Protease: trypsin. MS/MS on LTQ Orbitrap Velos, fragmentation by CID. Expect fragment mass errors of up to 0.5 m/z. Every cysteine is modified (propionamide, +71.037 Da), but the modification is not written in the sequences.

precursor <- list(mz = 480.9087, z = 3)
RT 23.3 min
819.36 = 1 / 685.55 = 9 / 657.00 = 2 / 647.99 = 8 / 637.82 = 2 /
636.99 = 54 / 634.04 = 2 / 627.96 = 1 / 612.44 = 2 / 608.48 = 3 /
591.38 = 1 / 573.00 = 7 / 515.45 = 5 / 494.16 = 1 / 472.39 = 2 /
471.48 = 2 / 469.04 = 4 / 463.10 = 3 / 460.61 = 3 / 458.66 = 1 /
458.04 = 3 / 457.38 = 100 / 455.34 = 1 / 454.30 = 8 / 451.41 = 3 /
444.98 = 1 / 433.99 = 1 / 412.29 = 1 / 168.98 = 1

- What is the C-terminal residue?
  Lysine, i.e. K.

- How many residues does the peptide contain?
  The peptide has 14 residues.

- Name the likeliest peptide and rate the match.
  {"APGADYSSTHPPLK": "99%"}

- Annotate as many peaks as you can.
  454.30 [y4], 455.34 [y4 M+1], 457.38 [y13^3], 515.45 [y9^2], 573.00 [y10^2], 608.48 [y11^2], 636.99 [y12^2], 647.99 [b13^2], 685.55 [y13^2]